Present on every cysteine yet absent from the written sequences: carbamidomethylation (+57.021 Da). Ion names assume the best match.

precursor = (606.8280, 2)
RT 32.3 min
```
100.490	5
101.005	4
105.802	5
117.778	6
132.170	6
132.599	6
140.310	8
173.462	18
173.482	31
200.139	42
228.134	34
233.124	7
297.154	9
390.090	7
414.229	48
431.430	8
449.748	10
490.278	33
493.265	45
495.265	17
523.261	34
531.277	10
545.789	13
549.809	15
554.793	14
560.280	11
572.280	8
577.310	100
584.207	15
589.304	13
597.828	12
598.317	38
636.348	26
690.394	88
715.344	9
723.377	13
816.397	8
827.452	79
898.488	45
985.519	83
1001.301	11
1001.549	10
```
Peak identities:
y4: 490.278
y5: 577.310
y6: 690.394
y7: 827.452
y7²⁺: 414.229
y8: 898.488
y8²⁺: 449.748
y9: 985.519
y9²⁺: 493.265
y10²⁺: 549.809
b2: 228.134
b5: 523.261
b6: 636.348
b7: 723.377
y5-NH3: 560.280
b3-H2O: 297.154
a2: 200.139
a5: 495.265
prec-H2O²⁺: 597.828
prec-NH3²⁺: 598.317
Suggested sequence: NLSAHLSPAFR (prob. 99%)
Formula: C54H85N17O15 | Precursor mass error: +0.3 ppm | Share of listed intensity explained: 78% | Backbone bonds with an ion: 7 of 10 | Precursor neutral mass: 1211.641 Da | Stretches of unproven order: P8-R11

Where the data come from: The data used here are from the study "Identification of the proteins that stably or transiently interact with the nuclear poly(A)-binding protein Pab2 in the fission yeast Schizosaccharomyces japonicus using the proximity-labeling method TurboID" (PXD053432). The sample under study is from Schizosaccharomyces japonicus. Recorded for this sample: material: vegetative cells; genotype: Pab2-TurboID fusion; treatment: bait: Pab2-TurboID proximity labeling; extract: streptavidin enrichment of biotinylated proteins. Digestion enzyme: trypsin. The peptide ions were fragmented by HCD; the mass spectrometer was Orbitrap Fusion.